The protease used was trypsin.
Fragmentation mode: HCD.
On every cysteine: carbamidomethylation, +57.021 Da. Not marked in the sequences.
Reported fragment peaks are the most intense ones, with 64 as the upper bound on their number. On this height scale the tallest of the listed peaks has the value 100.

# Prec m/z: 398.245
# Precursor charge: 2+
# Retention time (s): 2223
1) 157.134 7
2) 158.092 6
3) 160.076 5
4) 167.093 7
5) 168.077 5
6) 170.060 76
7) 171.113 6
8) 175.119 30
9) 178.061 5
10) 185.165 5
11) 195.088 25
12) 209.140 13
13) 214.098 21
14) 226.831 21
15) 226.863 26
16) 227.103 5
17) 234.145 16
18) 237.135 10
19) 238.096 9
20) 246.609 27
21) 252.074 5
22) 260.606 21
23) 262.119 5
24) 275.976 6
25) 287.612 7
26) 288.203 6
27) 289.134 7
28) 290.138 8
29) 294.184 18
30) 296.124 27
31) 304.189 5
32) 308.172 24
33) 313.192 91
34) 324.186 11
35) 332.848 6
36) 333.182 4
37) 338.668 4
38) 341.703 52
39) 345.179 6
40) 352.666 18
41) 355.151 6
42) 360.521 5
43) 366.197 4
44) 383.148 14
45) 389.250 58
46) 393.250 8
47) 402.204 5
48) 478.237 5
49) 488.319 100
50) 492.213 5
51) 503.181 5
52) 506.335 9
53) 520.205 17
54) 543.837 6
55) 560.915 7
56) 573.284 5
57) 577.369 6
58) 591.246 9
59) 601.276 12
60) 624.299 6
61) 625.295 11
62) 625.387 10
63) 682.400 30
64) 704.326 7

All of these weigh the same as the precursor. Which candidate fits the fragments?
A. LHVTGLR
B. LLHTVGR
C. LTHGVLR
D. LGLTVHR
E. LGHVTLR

Final answer: E, LGHVTLR.

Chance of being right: 99%
Identified fragments: y1 175.119; y2 288.203; y3 389.250; y4 488.319; y5 625.387; y5(2+) 313.192; y6 682.400; y6(2+) 341.703; b2 171.113; b3 308.172; y1-NH3 158.092; y5-H2O(2+) 304.189; int GH-CO 167.093; int GH 195.088; int HV-CO 209.140; int HV 237.135